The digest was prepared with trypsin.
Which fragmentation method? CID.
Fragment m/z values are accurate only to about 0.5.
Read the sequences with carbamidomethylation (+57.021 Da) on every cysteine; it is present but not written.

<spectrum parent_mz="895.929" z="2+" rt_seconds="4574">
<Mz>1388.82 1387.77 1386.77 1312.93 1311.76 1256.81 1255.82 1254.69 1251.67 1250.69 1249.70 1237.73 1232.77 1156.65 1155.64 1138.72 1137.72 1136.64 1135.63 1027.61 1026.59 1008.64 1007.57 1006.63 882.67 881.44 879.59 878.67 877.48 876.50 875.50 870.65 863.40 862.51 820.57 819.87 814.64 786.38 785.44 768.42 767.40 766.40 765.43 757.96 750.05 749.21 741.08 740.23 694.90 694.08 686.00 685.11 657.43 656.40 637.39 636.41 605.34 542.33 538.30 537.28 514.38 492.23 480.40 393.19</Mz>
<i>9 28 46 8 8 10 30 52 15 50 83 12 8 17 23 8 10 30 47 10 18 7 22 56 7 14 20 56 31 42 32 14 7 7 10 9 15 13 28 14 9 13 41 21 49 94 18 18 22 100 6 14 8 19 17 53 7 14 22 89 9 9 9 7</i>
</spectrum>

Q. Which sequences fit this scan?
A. YLQHNEIQEVGSSMR
Confidence: almost certain, 99%

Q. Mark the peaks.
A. {"y3": 393.19, "y4": 480.40, "a4": 514.38, "y5": 537.28, "y5 isotope": 538.30, "b4": 542.33, "y6": 636.41, "y6 isotope": 637.39, "b5": 656.40, "b5 isotope": 657.43, "y12++": 694.08, "y13++": 757.96, "y7": 765.43, "y7 isotope": 766.40, "b6-NH3": 768.42, "b6": 785.44, "b6 isotope": 786.38, "y14++": 814.64, "y8-NH3": 876.50, "b7-NH3": 881.44, "y9": 1006.63, "y9 isotope": 1007.57, "b8": 1026.59, "b8 isotope": 1027.61, "y10": 1135.63, "y10 isotope": 1136.64, "b9": 1155.64, "b9 isotope": 1156.65, "y11-NH3": 1232.77, "b10-NH3": 1237.73, "y11": 1249.70, "y11 isotope": 1250.69, "b10": 1254.69, "b10 isotope": 1255.82, "b11": 1311.76, "b11 isotope": 1312.93, "y12": 1386.77, "y12 isotope": 1387.77}

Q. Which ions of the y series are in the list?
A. y3, y4, y5, y6, y7, y9, y10, y11, y12, y13 and y14.

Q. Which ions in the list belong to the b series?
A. b4, b5, b6, b8, b9, b10 and b11.